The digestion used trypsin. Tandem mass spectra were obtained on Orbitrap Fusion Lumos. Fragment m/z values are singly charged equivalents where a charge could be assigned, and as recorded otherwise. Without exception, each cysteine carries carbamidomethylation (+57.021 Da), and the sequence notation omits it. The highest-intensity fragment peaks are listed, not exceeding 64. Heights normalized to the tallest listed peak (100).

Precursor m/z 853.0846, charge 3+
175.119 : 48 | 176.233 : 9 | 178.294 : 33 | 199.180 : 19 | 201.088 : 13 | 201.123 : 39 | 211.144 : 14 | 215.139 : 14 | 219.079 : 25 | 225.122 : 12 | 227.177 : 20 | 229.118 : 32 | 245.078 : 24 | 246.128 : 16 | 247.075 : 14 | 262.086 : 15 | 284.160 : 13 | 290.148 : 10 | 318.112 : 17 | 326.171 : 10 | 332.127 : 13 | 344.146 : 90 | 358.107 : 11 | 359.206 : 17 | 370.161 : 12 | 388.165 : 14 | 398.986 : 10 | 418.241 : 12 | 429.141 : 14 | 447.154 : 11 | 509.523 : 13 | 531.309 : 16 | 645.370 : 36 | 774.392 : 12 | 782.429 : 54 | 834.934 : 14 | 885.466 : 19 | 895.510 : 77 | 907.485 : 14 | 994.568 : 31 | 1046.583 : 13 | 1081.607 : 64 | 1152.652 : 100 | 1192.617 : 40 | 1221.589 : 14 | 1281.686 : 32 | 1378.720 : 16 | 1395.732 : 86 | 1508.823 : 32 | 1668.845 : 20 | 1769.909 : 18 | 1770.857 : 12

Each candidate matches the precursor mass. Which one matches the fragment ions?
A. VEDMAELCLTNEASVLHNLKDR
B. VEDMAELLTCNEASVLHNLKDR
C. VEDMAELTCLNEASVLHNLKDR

Choose C, VEDMAELTCLNEASVLHNLKDR. Matched b and y ions stand at 15 for A, 15 for B and 18 for C.

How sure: firm, 99%
Assignments: 175.119: y1 | 201.088: AE internal | 201.123: a2 | 215.139: LT internal | 219.079: DM-CO internal | 229.118: b2 | 245.078: ED internal | 247.075: DM internal | 262.086: TC internal | 290.148: y2 | 318.112: DMA internal | 332.127: MAE internal | 344.146: b3 | 388.165: CLN internal | 418.241: y3 | 447.154: EDMA internal | 645.370: y5 | 782.429: y6 | 834.934: y14(2+) | 885.466: y15(2+) | 895.510: y7 | 994.568: y8 | 1081.607: y9 | 1152.652: y10 | 1281.686: y11 | 1378.720: y12-NH3 | 1395.732: y12 | 1508.823: y13 | 1668.845: y14 | 1769.909: y15